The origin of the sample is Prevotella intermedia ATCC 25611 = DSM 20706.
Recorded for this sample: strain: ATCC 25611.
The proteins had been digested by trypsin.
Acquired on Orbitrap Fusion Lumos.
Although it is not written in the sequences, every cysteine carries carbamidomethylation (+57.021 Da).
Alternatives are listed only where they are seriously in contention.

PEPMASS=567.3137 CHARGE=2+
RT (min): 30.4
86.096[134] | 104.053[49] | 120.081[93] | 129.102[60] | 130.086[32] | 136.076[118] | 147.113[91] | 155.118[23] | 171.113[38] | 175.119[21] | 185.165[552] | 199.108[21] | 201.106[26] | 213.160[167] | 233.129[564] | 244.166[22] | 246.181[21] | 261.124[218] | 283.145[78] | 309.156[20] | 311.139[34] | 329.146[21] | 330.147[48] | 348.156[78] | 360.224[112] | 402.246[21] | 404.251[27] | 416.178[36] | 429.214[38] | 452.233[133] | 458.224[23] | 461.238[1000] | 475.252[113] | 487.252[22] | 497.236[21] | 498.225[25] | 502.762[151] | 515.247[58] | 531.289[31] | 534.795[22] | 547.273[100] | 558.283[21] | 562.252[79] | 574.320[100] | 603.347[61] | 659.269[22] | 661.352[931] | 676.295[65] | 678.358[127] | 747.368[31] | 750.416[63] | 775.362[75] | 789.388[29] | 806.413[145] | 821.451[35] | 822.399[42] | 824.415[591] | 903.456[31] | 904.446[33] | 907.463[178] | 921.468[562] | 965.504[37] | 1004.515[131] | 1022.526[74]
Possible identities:
- LVPYSVDNVK | firm
Chemical formula: C52H84N12O16
Backbone bonds with an ion: 8 of 9
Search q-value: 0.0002
Neutral mass: 1132.613 Da
Peak identities:
mz,ion
147.113,y1 +K
246.181,y2 +V
360.224,y3 +N
475.252,y4 +D
574.320,y5 +V
661.352,y6 +S
824.415,y7 +Y
921.468,y8 +P
461.238,y8++
213.160,b2 +LV
129.102,y1-H2O
130.086,y1-NH3
458.224,y4-NH3
806.413,y7-H2O
903.456,y8-H2O
904.446,y8-NH3
452.233,y8-H2O++
185.165,a2
233.129,internal PY-CO
261.124,internal PY
329.146,internal VDN
348.156,internal PYS
416.178,internal SVDN
562.252,internal PYSVD
676.295,internal PYSVDN
86.096,immonium L/I
136.076,immonium Y
Probably mixed in: MPTQFENIR (2+, m/z 568.28): y1 175.119, b3 330.147, y3 402.246, y4 531.289, y5 678.358, y7 907.463, y8 1004.515